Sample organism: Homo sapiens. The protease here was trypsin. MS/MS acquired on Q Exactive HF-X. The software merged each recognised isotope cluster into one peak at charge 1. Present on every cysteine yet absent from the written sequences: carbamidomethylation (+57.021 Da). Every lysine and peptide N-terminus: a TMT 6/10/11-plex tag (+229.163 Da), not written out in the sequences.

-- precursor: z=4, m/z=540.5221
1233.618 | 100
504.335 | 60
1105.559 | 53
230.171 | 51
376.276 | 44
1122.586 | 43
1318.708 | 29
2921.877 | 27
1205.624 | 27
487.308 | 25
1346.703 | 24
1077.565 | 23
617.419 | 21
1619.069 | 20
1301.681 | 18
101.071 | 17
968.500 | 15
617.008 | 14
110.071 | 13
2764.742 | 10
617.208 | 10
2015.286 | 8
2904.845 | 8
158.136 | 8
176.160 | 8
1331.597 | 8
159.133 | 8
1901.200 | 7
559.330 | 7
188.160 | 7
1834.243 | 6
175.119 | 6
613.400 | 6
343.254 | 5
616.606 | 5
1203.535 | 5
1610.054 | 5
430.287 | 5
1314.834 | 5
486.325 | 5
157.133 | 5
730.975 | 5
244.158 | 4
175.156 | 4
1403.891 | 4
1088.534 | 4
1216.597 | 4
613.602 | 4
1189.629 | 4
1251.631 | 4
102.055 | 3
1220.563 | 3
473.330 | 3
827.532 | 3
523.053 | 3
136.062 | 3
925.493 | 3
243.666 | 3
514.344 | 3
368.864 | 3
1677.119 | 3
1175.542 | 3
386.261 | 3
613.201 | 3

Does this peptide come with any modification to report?
Yes, as follows: phosphorylation on S5 and phosphorylation on S6.

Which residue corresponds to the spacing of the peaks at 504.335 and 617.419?
Delta = 113.084; match: leucine or isoleucine (L/I) (residue mass 113.084).

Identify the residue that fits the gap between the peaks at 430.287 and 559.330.
A residue mass of 129.043, that of glutamate (E), matches the observed gap of 129.043.

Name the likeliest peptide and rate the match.
- LSEDS[Phospho]S[Phospho]RHQLLQK: very high, 99%

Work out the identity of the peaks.
y2+	504.335
intact tag	230.171
y1+	376.276
y2-NH3+	487.308
y3+	617.419
Q immonium	101.071
H immonium	110.071
b9-H3PO4+	1331.597
b3+	559.330
b1+	343.254
b8-H3PO4+	1203.535
b2+	430.287
y2-H2O+	486.325
y2-NH3++	244.158
E immonium	102.055

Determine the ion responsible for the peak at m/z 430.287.
That peak, m/z 430.287, is b2+: the first 2 residues (LS), charge 1+.